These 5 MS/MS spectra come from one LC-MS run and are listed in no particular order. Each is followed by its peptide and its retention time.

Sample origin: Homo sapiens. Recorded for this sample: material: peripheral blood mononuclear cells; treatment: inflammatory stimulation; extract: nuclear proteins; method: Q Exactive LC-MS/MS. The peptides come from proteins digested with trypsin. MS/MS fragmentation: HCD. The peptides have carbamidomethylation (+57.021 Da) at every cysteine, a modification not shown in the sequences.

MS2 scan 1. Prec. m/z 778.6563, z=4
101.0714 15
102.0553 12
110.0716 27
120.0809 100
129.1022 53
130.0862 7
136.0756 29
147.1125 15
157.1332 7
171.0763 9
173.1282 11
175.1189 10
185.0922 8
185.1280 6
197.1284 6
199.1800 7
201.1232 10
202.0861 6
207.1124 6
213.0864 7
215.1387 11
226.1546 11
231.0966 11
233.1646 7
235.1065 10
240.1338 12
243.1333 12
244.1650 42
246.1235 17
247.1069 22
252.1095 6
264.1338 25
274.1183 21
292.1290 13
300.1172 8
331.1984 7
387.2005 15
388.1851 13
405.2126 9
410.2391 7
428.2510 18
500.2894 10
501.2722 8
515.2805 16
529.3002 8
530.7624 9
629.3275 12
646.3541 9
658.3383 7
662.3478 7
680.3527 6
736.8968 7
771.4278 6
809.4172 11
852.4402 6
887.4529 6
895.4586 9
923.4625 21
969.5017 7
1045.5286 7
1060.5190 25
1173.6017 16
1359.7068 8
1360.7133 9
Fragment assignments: y1 +K at 147.1125; y2 +P at 244.1650; y3 +S at 331.1984; y4 +P at 428.2510; y5 +S at 515.2805; y6 +F at 662.3478; y7 +F at 809.4172; y8 +N at 923.4625; y9 +H at 1060.5190; y9²⁺ at 530.7624; y10 +L at 1173.6017; y12 +SV at 1359.7068; y12²⁺ at 680.3527; y13²⁺ +L at 736.8968; y16²⁺ +STE at 895.4586; b2 +QY at 292.1290; b3 +I at 405.2126; y1-H2O at 129.1022; y1-NH3 at 130.0862; y2-H2O at 226.1546; y4-H2O at 410.2391; b2-H2O at 274.1183; b3-H2O at 387.2005; b3-NH3 at 388.1851; b4-H2O at 500.2894; b4-NH3 at 501.2722; b5-H2O at 629.3275; b7-NH3 at 887.4529; a1 at 101.0714; a2 at 264.1338; AL-CO internal at 157.1332; LS-CO internal at 173.1282; SP internal at 185.0922; AL internal at 185.1280; LS internal at 201.1232; FS-CO internal at 207.1124; TE-H2O internal at 213.0864; LE-CO internal at 215.1387; TE internal at 231.0966; FS internal at 235.1065; LE internal at 243.1333; HN internal at 252.1095; imm. E at 102.0553; imm. H at 110.0716; imm. F at 120.0809; imm. Y at 136.0756; y12+i at 1360.7133
First choice: QYILEKESALFSTELSVLHNFFSPSPK (0.99)
RT (min): 229.1

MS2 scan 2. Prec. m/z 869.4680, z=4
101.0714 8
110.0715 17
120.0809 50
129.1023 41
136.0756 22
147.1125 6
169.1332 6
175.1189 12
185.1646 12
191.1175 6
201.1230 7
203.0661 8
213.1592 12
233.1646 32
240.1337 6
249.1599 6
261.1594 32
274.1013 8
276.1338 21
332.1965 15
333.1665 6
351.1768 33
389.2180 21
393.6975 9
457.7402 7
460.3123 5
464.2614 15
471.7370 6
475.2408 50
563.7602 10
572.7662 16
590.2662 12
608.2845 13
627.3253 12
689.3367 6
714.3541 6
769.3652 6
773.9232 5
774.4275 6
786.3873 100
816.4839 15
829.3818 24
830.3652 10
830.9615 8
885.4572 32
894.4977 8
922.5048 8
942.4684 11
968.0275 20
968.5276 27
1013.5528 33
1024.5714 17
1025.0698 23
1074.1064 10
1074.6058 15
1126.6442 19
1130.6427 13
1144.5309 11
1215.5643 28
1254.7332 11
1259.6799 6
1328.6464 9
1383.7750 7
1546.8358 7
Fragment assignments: y1 +R at 175.1189; y3 +WN at 475.2408; y4 +D at 590.2662; y5 +V at 689.3367; y6 +P at 786.3873; y6²⁺ at 393.6975; y7 +V at 885.4572; y8 +K at 1013.5528; y9 +I at 1126.6442; y10 +K at 1254.7332; y11 +E at 1383.7750; y12 +Y at 1546.8358; y12²⁺ at 773.9232; y14²⁺ +QL at 894.4977; y15²⁺ +F at 968.0275; y16²⁺ +I at 1024.5714; y17²⁺ +V at 1074.1064; y18²⁺ +L at 1130.6427; b3 +VNH at 351.1768; b4 +L at 464.2614; b5 +Y at 627.3253; b6 +S at 714.3541; b7 +D at 829.3818; b8 +L at 942.4684; b8²⁺ at 471.7370; b10 +SD at 1144.5309; b10²⁺ at 572.7662; b11 +A at 1215.5643; b11²⁺ at 608.2845; b12 +L at 1328.6464; y6-NH3 at 769.3652; b3-H2O at 333.1665; b10-H2O²⁺ at 563.7602; LV-CO internal at 185.1646; LS internal at 201.1230; SD internal at 203.0661; LV internal at 213.1592; IF-CO internal at 233.1646; IF internal at 261.1594; SDA internal at 274.1013; FQ internal at 276.1338; IFQ internal at 389.2180; imm. Q at 101.0714; imm. H at 110.0715; imm. F at 120.0809; imm. Y at 136.0756; y12²⁺+i at 774.4275; y15²⁺+i at 968.5276; y16²⁺+i at 1025.0698; y17²⁺+i at 1074.6058
First choice: VNHLYSDLSDALVIFQLYEKIKVPVDWNR (0.99)
RT (min): 227.9

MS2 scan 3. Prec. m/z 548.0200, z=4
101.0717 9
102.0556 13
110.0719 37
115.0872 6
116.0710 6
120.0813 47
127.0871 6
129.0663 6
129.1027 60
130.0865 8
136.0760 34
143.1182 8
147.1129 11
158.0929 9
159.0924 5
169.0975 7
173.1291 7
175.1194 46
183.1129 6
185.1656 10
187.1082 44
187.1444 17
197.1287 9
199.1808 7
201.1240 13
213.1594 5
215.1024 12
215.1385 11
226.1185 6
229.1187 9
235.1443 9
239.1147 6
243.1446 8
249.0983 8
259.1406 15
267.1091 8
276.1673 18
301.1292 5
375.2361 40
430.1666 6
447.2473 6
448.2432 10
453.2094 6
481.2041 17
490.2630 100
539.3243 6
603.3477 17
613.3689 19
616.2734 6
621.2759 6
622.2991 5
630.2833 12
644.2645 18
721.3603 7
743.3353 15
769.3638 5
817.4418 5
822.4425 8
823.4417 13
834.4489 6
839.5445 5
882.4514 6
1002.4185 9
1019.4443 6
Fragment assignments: y1 +R at 175.1194; y2 +T at 276.1673; y3 +V at 375.2361; y4 +D at 490.2630; y5 +I at 603.3477; y7 +DV at 817.4418; b2 +DV at 215.1024; b4 +EH at 481.2041; b5 +Y at 644.2645; b6 +V at 743.3353; b9 +GSD at 1002.4185; b11²⁺ +KE at 630.2833; y1-NH3 at 158.0929; y2-NH3 at 259.1406; b11-H2O²⁺ at 621.2759; a2 at 187.1082; a4 at 453.2094; a5 at 616.2734; VT-CO internal at 173.1291; VT-H2O internal at 183.1129; VI-CO internal at 185.1656; VT internal at 201.1240; VI internal at 213.1594; VE internal at 229.1187; EH-CO internal at 239.1147; EH-H2O internal at 249.0983; EH internal at 267.1091; HY internal at 301.1292; imm. E at 102.0556; imm. H at 110.0719; imm. Y at 136.0760
First choice: DVEHYVGSDKEIDVIDVTR (0.90)
RT (min): 106.1

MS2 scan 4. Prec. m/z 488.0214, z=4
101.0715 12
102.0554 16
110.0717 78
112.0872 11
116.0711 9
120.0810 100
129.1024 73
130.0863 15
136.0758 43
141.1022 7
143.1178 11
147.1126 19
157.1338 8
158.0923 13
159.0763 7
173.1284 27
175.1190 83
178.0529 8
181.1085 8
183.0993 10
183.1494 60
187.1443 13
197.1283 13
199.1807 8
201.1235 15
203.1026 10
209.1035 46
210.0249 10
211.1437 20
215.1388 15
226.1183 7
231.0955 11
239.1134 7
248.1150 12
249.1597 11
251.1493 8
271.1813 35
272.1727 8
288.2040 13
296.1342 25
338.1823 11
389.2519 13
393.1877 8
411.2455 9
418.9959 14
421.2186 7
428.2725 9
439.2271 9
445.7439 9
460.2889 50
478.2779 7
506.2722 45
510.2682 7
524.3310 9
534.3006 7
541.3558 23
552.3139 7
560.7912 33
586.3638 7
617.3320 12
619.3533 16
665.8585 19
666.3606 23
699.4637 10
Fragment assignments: y1 +R at 175.1190; y3 +PR at 428.2725; y4 +I at 541.3558; y4²⁺ at 271.1813; y7²⁺ +FSD at 445.7439; y8²⁺ +E at 510.2682; y9²⁺ +T at 560.7912; y10²⁺ +I at 617.3320; y11²⁺ +P at 665.8585; b2 +HA at 209.1035; b3 +S at 296.1342; b4 +P at 393.1877; b5 +I at 506.2722; b6 +L at 619.3533; y1-NH3 at 158.0923; y3-NH3 at 411.2455; y4-NH3 at 524.3310; a2 at 181.1085; a5 at 478.2779; AS internal at 159.0763; PI-CO internal at 183.1494; IT-CO internal at 187.1443; IT-H2O internal at 197.1283; TE-CO internal at 203.1026; PI internal at 211.1437; IT internal at 215.1388; TE internal at 231.0955; imm. E at 102.0554; imm. H at 110.0717; imm. R-NH3 at 112.0872; imm. F at 120.0810; y11²⁺+i at 666.3606
First choice: HASPILPITEFSDIPRR (0.99)
RT (min): 116.7

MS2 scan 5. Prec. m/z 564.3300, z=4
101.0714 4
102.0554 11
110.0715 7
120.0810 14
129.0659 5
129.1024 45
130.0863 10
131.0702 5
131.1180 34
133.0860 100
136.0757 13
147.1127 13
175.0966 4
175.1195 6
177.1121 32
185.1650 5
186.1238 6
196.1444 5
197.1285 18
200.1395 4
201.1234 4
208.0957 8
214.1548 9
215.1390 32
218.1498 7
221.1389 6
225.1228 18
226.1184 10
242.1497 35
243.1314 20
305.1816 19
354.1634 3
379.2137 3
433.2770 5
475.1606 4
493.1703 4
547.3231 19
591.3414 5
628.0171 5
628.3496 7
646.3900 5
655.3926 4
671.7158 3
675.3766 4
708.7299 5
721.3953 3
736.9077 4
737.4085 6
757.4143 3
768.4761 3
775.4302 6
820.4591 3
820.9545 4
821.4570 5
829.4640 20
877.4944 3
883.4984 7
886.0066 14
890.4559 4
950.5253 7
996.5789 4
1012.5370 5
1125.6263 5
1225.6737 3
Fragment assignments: y1 +K at 147.1127; y2 +A at 218.1498; y3 +S at 305.1816; y4 +K at 433.2770; y5 +N at 547.3231; y6 +V at 646.3900; y7 +E at 775.4302; y8 +D at 890.4559; y13²⁺ at 736.9077; y15²⁺ +GK at 829.4640; y16²⁺ +I at 886.0066; y17²⁺ +E at 950.5253; y18³⁺ +I at 671.7158; b2 +LQ at 242.1497; y1-H2O at 129.1024; y1-NH3 at 130.0863; y2-H2O at 200.1395; y2-NH3 at 201.1234; y7-H2O at 757.4143; y7-H2O²⁺ at 379.2137; y15-H2O²⁺ at 820.4591; y15-NH3²⁺ at 820.9545; y16-NH3²⁺ at 877.4944; b2-NH3 at 225.1228; a2 at 214.1548; imm. Q at 101.0714; imm. E at 102.0554; y13²⁺+i at 737.4085; y15-NH3²⁺+i at 821.4570
First choice: LQIEIGKLRAELDEVNKSAK (0.90)
RT (min): 121.9